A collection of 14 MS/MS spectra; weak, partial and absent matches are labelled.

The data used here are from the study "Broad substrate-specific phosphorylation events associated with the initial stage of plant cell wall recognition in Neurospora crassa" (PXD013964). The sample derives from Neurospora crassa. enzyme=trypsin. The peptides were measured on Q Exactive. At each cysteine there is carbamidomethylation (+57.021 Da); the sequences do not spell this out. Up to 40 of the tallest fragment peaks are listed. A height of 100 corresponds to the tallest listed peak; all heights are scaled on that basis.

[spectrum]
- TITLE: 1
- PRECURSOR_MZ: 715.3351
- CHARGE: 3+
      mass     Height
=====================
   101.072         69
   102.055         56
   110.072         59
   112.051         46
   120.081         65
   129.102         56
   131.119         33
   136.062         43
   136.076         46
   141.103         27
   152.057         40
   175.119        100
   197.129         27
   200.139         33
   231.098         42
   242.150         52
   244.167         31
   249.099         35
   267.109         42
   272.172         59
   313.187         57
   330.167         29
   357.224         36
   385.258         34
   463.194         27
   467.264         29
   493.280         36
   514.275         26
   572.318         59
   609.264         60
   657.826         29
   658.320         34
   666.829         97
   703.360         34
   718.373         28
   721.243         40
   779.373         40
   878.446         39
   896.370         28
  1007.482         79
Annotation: y2 +PK (244.167), y5 +PTS(+79.97) (609.264), y8 +ASE (896.370), b2 +LQ (242.150), b3 +A (313.187), b7 (779.373), b8 +V (878.446), b9 +E (1007.482), y1-H2O (129.102), Q immonium (101.072), E immonium (102.055), H immonium (110.072)
Top candidate: LQAAHEEVELQASEPTS(+79.97)PK (prob. 80%) or LQAAHEEVELQASEPT(+79.97)SPK (prob. 5%)
Protein's organism: Neurospora crassa

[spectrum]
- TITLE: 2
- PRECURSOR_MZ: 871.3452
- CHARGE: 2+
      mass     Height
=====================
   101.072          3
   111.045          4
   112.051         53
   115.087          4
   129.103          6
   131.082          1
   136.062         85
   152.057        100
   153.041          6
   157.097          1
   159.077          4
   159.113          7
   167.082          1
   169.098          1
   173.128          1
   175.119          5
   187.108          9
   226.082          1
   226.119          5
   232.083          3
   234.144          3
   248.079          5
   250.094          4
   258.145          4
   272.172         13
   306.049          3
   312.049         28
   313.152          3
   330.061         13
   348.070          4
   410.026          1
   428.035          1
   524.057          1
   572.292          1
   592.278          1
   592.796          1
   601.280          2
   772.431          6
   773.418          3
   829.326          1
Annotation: y1 +R (175.119), y2 +P (272.172), b2 +SV (187.108), b3 +A (258.145), y7-H2O (829.326), b2-H2O (169.098), a2 (159.113), Q immonium (101.072)
Top candidate: SVAS(+79.97)PQSSASGYTS(+79.97)PR (prob. 70%) or anything else (prob. 30%)

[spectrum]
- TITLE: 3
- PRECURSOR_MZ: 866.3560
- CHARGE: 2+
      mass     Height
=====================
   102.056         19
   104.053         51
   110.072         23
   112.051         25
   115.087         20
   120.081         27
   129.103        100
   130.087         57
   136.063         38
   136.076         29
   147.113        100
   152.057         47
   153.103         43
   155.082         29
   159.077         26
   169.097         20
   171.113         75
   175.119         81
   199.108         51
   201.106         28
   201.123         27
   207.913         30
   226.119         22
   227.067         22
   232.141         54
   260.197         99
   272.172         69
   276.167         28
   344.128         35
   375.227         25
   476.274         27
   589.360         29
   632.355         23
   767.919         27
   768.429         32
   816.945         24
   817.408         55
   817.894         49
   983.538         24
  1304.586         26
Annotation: y1 +K (147.113), y2 +I (260.197), y3 +D (375.227), y4 +T (476.274), y5 +L (589.360), b2 +TP (199.108), y1-H2O (129.103), y1-NH3 (130.087), y12-H3PO4 (1304.586), a2 (171.113), int. PMD (344.128), E immonium (102.056), M immonium (104.053)
Top candidate: TPMDS(+79.97)DTEADLTDIK (prob. 50%) or TPMDSDT(+79.97)EADLTDIK (prob. 50%)
Protein's organism: Neurospora crassa

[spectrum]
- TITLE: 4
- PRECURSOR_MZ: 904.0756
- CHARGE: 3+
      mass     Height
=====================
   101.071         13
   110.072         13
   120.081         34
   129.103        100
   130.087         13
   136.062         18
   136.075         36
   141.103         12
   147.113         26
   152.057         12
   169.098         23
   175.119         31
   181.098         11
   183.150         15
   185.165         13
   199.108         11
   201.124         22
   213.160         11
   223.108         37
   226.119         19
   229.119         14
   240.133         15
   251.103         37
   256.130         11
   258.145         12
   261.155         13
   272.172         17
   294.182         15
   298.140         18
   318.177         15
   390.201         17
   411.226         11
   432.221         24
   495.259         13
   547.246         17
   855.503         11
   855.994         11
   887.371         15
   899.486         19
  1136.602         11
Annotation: y1 +K (147.113), y3 +NE (390.201), y8 (899.486), y1-H2O (129.103), y1-NH3 (130.087), y2-H2O (258.145), b3-NH3 (298.140)
Top candidate: GEKGDSSAGSRPDSAT(+79.97)EVPAELVNEK (prob. 20%) or GEKGDSSAGSRPDS(+79.97)ATEVPAELVNEK (prob. 10%) or GEKGDSS(+79.97)AGSRPDSATEVPAELVNEK (prob. 10%) or GEKGDS(+79.97)SAGSRPDSATEVPAELVNEK (prob. 10%) or anything else (prob. 50%)

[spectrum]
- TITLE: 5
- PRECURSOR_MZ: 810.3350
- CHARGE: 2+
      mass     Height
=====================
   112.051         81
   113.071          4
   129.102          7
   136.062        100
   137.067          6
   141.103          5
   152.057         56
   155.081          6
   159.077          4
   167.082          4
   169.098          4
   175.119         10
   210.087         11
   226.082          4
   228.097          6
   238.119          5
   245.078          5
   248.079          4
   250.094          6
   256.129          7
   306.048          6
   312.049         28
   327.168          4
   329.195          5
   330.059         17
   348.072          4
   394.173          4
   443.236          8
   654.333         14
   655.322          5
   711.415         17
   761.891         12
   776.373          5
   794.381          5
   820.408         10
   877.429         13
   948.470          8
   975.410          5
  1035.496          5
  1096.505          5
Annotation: y1 +R (175.119), y3 +PG (329.195), y5 +GG (443.236), y7 +PN (654.333), y10 +GPS(+79.97) (975.410), y9-H3PO4 (820.408), y10-H3PO4 (877.429), y11-H3PO4 (948.470), y12-H3PO4 (1035.496)
Top candidate: SNGPMSAGPS(+79.97)PNGGPGR (prob. 99%)
PTMs: phosphorylation on S10
Elemental formula: C61H99N22O26PS
Matched intensity: 15%
Backbone bonds with an ion: 5 of 16
Protein's organism: Neurospora crassa

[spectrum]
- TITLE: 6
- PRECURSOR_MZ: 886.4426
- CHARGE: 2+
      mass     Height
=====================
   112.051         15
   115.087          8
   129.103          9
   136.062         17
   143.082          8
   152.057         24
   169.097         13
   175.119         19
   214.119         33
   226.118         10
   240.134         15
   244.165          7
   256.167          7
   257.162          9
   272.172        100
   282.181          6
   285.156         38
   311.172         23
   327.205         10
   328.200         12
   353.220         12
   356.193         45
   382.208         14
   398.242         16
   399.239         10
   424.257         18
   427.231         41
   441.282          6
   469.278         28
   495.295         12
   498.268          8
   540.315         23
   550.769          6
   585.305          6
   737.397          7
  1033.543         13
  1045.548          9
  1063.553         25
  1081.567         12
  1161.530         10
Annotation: y1 +R (175.119), y2 +P (272.172), y10 (1161.530), b2 +AA (143.082), b3 +A (214.119), b4 +A (285.156), b5 +A (356.193), b6 +A (427.231), b7 +L (540.315), y7-H3PO4 (737.397), y10-H3PO4 (1063.553), a2 (115.087), a4 (257.162), a5 (328.200), int. AP (169.097), int. PQ (226.118), int. AAL (256.167), int. LAP (282.181), int. AAAL (327.205), int. ALAP (353.220)
Top candidate: AAAAAALAPQTPTPST(+79.97)PR (prob. 40%) or AAAAAALAPQTPT(+79.97)PSTPR (prob. 35%) or AAAAAALAPQT(+79.97)PTPSTPR (prob. 15%) or AAAAAALAPQTPTPS(+79.97)TPR (prob. 10%)
Protein's organism: Neurospora crassa

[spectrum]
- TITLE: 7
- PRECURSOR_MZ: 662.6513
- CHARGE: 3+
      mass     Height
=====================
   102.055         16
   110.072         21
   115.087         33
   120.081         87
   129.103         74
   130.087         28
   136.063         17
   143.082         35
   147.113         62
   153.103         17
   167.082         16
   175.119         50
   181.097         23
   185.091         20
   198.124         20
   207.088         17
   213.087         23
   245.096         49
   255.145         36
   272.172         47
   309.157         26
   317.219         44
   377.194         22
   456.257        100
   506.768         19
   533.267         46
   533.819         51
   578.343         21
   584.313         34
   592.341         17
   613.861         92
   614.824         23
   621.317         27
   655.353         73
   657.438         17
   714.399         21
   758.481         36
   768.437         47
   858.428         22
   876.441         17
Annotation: y1 +R (175.119), y2 +P (272.172), y4 +PS (456.257), y5 +Q (584.313), y6 +A (655.353), y7 +I (768.437), y9(2+) +PM(+15.99) (506.768), y2-NH3 (255.145), b2-H2O (153.103), b4-H3PO4 (377.194), b6-H3PO4 (621.317), b9-H3PO4 (876.441), int. SP-H2O (167.082), int. SP (185.091), int. PM(+15.99) (245.096), H immonium (110.072), F immonium (120.081)
Top candidate: AVS(+79.97)HPFPASPM(+15.99)IAQPSPR (prob. 85%) or AVSHPFPAS(+79.97)PM(+15.99)IAQPSPR (prob. 15%)
PTMs: phosphorylation on S3 and oxidation on M11
Elemental formula: C85H133N24O27PS
Matched intensity: 47%
Backbone bonds with an ion: 7 of 17
Protein's organism: Neurospora crassa

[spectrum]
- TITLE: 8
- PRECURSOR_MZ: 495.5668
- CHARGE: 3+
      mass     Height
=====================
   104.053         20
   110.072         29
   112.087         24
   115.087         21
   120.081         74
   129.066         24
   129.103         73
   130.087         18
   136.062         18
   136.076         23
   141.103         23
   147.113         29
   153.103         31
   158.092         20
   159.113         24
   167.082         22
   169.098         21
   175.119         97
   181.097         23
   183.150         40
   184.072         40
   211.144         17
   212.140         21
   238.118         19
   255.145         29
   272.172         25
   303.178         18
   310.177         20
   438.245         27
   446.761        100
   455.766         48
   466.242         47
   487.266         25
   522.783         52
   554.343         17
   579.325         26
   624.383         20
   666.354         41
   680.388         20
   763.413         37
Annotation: y1 +R (175.119), y10(2+) (487.266), y11(2+) +A (522.783), y1-NH3 (158.092), R-NH3 immonium (112.087)
Top candidate: S(+79.97)SSVAGSRPGLSGSR (prob. 25%) or SS(+79.97)SVAGSRPGLSGSR (prob. 20%) or SSS(+79.97)VAGSRPGLSGSR (prob. 15%) or anything else (prob. 40%)

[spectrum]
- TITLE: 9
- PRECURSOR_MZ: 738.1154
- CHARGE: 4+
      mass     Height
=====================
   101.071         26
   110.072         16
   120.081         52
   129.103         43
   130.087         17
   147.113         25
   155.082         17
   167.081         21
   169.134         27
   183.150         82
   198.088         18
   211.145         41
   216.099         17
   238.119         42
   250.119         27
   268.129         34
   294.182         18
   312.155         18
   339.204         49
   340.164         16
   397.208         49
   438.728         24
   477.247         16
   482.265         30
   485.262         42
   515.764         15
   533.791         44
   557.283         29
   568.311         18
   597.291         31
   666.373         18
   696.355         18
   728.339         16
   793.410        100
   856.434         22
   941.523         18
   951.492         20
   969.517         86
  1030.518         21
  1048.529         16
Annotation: y1 +K (147.113), y2 +F (294.182), y4 +ST (482.265), y5 +D (597.291), y6 +V (696.355), y7 +P (793.410), y7(2+) (397.208), b8 (856.434), b9 +L (969.517), b9(2+) (485.262), b10(2+) +P (533.791), y1-H2O (129.103), y1-NH3 (130.087), y8-H3PO4(2+) (438.728), y10-H3PO4 (1030.518), y10-H3PO4(2+) (515.764), a9 (941.523), int. PG (155.082), int. LP-CO (183.150), int. QS-H2O (198.088), int. LP (211.145), int. QS (216.099), int. PVD (312.155), int. PIQ (339.204), int. PIQSAA (568.311), Q immonium (101.071), H immonium (110.072), F immonium (120.081)
Top candidate: KLGHSEFGLPIQSAAPSTPGT(+79.97)PVDSTFK (prob. 25%) or KLGHSEFGLPIQSAAPS(+79.97)TPGTPVDSTFK (prob. 25%) or KLGHSEFGLPIQSAAPST(+79.97)PGTPVDSTFK (prob. 20%) or KLGHSEFGLPIQS(+79.97)AAPSTPGTPVDSTFK (prob. 15%)
Protein's organism: Neurospora crassa

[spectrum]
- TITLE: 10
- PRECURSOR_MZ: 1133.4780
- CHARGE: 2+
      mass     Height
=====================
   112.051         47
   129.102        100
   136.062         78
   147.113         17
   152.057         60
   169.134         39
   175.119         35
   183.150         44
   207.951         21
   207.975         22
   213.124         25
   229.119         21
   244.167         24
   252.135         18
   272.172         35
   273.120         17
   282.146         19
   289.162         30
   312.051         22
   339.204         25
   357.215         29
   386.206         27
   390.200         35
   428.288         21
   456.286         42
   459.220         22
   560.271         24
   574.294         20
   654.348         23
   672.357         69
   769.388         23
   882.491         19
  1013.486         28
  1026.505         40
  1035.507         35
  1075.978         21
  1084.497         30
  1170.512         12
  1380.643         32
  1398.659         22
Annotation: y1 +K (147.113), y4 +GGE (390.200), b3 +KVE (357.215), b4 +V (456.286), b6 +SE (672.357), b8 +PL (882.491), y1-H2O (129.102), y5-H3PO4 (459.220), y6-H3PO4 (560.271), b3-H2O (339.204), b6-H2O (654.348), a4 (428.288), precursor-H3PO4(2+) (1084.497)
Top candidate: KVEVSEPLSGSES(+79.97)AGATS(+79.97)GGEK (prob. 50%) or KVEVSEPLSGS(+79.97)ESAGATS(+79.97)GGEK (prob. 20%) or KVEVSEPLS(+79.97)GSESAGATS(+79.97)GGEK (prob. 15%) or anything else (prob. 15%)
Protein's organism: Neurospora crassa

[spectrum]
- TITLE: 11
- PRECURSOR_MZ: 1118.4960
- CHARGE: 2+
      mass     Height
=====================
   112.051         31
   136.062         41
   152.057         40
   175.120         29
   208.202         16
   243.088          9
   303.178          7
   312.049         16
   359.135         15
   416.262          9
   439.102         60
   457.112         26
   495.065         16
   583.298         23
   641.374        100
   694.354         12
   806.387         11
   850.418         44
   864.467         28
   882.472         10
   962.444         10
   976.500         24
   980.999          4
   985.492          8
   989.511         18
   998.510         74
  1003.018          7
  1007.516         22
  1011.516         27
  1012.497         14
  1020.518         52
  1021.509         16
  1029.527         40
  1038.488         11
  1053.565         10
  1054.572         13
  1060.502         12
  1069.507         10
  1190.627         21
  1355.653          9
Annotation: y1 +R (175.120), y2 +Q (303.178), y3 +L (416.262), y6 +PGA (641.374), y9 +PGS(+79.97) (962.444), b5 (583.298), y9-H3PO4 (864.467), y12-H3PO4 (1190.627), b8-H3PO4 (850.418), precursor-H3PO4(2+) (1069.507)
Top candidate: TPNNRPTS(+79.97)PQTPGS(+79.97)PGALQR (prob. 70%) or T(+79.97)PNNRPTSPQTPGS(+79.97)PGALQR (prob. 10%) or TPNNRPT(+79.97)SPQTPGS(+79.97)PGALQR (prob. 10%) or anything else (prob. 10%)
Protein's organism: Neurospora crassa

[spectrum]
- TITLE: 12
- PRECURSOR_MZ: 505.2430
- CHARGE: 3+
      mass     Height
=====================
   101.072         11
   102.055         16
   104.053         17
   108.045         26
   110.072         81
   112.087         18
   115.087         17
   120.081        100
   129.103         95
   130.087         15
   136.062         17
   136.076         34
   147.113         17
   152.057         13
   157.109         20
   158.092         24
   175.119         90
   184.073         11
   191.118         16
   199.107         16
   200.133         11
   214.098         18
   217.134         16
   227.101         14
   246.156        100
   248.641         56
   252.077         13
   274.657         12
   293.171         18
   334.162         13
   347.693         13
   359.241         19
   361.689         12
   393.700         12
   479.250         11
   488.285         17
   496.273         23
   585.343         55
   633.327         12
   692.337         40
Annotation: y1 +R (175.119), y3 +AI (359.241), y4 +E (488.285), y5 +P (585.343), y5(2+) (293.171), y1-H2O (157.109), y1-NH3 (158.092), Q immonium (101.072), E immonium (102.055), R-NH3 immonium (112.087), F immonium (120.081)
Top candidate: KRDSS(+79.97)QFPEAIR (prob. 45%) or KRDS(+79.97)SQFPEAIR (prob. 40%)
Protein's organism: Neurospora crassa

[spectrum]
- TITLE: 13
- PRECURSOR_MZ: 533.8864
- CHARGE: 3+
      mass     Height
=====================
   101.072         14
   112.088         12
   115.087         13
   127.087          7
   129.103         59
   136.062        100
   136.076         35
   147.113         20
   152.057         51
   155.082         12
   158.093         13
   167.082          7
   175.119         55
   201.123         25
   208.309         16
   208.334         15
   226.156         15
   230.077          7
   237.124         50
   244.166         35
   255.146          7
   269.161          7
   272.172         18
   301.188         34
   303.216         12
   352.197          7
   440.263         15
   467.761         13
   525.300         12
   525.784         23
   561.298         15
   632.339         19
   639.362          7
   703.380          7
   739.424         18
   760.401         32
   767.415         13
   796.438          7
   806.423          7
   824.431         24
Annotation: y1 +R (175.119), y2 +K (303.216), y4 +EE (561.298), y5 +A (632.339), y6 +A (703.380), y6(2+) (352.197), y7 +G (760.401), y1-NH3 (158.093), R-NH3 immonium (112.088), Y immonium (136.076)
Top candidate: T(+79.97)YT(+79.97)GGSIGAAEEKR (prob. 30%) or T(+79.97)YTGGS(+79.97)IGAAEEKR (prob. 20%) or TYT(+79.97)GGS(+79.97)IGAAEEKR (prob. 15%) or T(+79.97)Y(+79.97)TGGSIGAAEEKR (prob. 15%) or anything else (prob. 20%)

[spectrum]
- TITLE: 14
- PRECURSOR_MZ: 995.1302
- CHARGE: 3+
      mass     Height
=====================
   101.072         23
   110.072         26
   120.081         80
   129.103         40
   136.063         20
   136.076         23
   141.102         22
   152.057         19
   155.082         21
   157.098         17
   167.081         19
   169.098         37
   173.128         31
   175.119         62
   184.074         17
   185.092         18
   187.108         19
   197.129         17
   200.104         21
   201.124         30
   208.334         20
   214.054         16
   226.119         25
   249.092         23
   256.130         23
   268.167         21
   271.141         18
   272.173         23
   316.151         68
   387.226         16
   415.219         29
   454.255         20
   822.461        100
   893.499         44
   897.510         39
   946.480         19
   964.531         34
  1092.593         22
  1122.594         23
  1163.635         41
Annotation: y1 +R (175.119), y4 +AAH (454.255), y8 (822.461), y9 +A (893.499), y10 +A (964.531), y11 +Q (1092.593), y12 +A (1163.635), b2 +TM(+15.99) (249.092), b2-CH4SO (185.092), int. APS (256.130), int. AQA (271.141), int. TATI (387.226), Q immonium (101.072), H immonium (110.072), Y immonium (136.076)
Top candidate: TM(+15.99)MDGGSLPS(+79.97)PTYTATIAQAAPSAIAAHR (prob. 50%) or TM(+15.99)MDGGS(+79.97)LPSPTYTATIAQAAPSAIAAHR (prob. 10%) or TM(+15.99)MDGGSLPSPTYT(+79.97)ATIAQAAPSAIAAHR (prob. 10%) or TM(+15.99)MDGGSLPSPTY(+79.97)TATIAQAAPSAIAAHR (prob. 5%) or anything else (prob. 25%)